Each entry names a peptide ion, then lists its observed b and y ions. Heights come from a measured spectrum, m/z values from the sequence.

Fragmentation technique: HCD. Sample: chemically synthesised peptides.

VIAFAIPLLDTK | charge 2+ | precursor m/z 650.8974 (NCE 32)
peak 686.408 / 999 y6
peak 1088.635 / 558 y10
peak 213.160 / 544 b2
peak 870.529 / 309 y8
peak 284.197 / 261 b3
peak 1017.598 / 250 y9
peak 799.492 / 212 y7
peak 248.160 / 116 y2
peak 476.271 / 115 y4
peak 363.187 / 106 y3
peak 502.302 / 63 b5
peak 589.356 / 46 y5
peak 147.113 / 45 y1
peak 431.265 / 39 b4
peak 1201.719 / 14 y11
peak 400.250 / 8 y7^2

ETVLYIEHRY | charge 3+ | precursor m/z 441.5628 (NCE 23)
peak 497.261 / 999 y7^2
peak 440.719 / 895 y6^2
peak 546.795 / 374 y8^2
peak 359.188 / 237 y5^2
peak 604.284 / 129 y4
peak 717.368 / 88 y5
peak 475.241 / 62 y3
peak 597.319 / 48 y9^2
peak 880.431 / 42 y6
peak 231.098 / 18 b2
peak 182.081 / 14 y1
peak 302.646 / 12 y4^2
peak 338.182 / 12 y2
peak 238.124 / 7 y3^2
peak 993.515 / 5 y7
peak 330.166 / 3 b3
peak 571.304 / 3 b9^2
peak 443.250 / 3 b4

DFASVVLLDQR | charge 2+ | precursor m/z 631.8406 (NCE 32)
peak 743.441 / 999 y6
peak 263.103 / 778 b2
peak 303.178 / 656 y2
peak 644.373 / 613 y5
peak 929.541 / 487 y8
peak 531.289 / 356 y4
peak 334.140 / 294 b3
peak 1000.579 / 283 y9
peak 842.509 / 281 y7
peak 418.204 / 225 y3
peak 421.172 / 123 b4
peak 175.119 / 91 y1
peak 520.240 / 57 b5
peak 619.309 / 50 b6
peak 732.393 / 13 b7
peak 372.224 / 8 y6^2

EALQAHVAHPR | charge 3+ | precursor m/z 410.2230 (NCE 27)
peak 394.220 / 999 y7^2
peak 358.701 / 588 y6^2
peak 514.791 / 498 y9^2
peak 480.268 / 496 y4
peak 579.336 / 492 y5
peak 458.249 / 442 y8^2
peak 272.172 / 397 y2
peak 409.231 / 238 y3
peak 716.395 / 153 y6
peak 550.310 / 130 y10^2
peak 787.432 / 102 y7
peak 175.119 / 68 y1
peak 201.087 / 64 b2
peak 290.172 / 45 y5^2
peak 205.119 / 44 y3^2
peak 240.638 / 22 y4^2

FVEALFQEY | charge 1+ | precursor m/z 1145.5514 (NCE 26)
peak 560.308 / 999 b5
peak 447.224 / 939 b4
peak 707.376 / 650 b6
peak 964.477 / 437 b8
peak 835.435 / 408 b7
peak 586.251 / 349 y4
peak 439.182 / 257 y3
peak 376.187 / 225 b3
peak 247.144 / 157 b2
peak 699.335 / 155 y5
peak 770.372 / 98 y6
peak 182.081 / 89 y1
peak 899.415 / 75 y7
peak 311.124 / 73 y2
peak 998.483 / 7 y8

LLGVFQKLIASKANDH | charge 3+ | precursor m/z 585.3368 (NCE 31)
peak 764.418 / 999 y14^2
peak 227.175 / 359 b2
peak 686.373 / 345 y12^2
peak 156.077 / 313 y1
peak 742.348 / 274 y7
peak 284.197 / 222 b3
peak 820.960 / 200 y15^2
peak 855.432 / 165 y8
peak 671.311 / 163 y6
peak 456.184 / 145 y4
peak 968.516 / 124 y9
peak 786.487 / 119 b7
peak 548.809 / 78 y10^2
peak 899.571 / 75 b8
peak 612.838 / 74 y11^2
peak 584.279 / 66 y5
peak 385.147 / 64 y3
peak 371.678 / 61 y7^2
peak 735.907 / 57 y13^2
peak 271.104 / 52 y2
peak 336.159 / 50 y6^2
peak 1096.611 / 48 y10
peak 383.265 / 36 b4
peak 799.967 / 28 b15^2
peak 428.220 / 26 y8^2
peak 484.762 / 23 y9^2
peak 658.392 / 17 b6
peak 450.289 / 15 b8^2
peak 1012.655 / 13 b9
peak 292.643 / 12 y5^2
peak 1224.670 / 8 y11
peak 393.747 / 7 b7^2
peak 530.334 / 7 b5
peak 1083.693 / 6 b10

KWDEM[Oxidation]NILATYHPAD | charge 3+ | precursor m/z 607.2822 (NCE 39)
peak 302.135 / 999 y3
peak 820.329 / 809 b6
peak 134.045 / 503 y1
peak 559.251 / 496 b4
peak 706.286 / 444 b5
peak 774.342 / 437 y7
peak 439.194 / 362 y4
peak 430.208 / 350 b3
peak 353.647 / 349 b5^2
peak 887.426 / 335 y8
peak 933.413 / 225 b7
peak 703.305 / 185 y6
peak 410.668 / 137 b6^2
peak 602.257 / 107 y5
peak 315.182 / 105 b2

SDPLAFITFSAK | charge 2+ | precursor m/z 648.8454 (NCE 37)
peak 884.488 / 999 y8
peak 813.451 / 563 y7
peak 553.298 / 531 y5
peak 997.572 / 382 y9
peak 305.182 / 366 y3
peak 666.382 / 327 y6
peak 452.250 / 299 y4
peak 300.119 / 272 b3
peak 203.066 / 124 b2
peak 484.240 / 124 b5
peak 218.150 / 110 y2
peak 147.113 / 110 y1
peak 1094.625 / 83 y10
peak 413.203 / 63 b4
peak 547.816 / 57 y10^2
peak 631.309 / 51 b6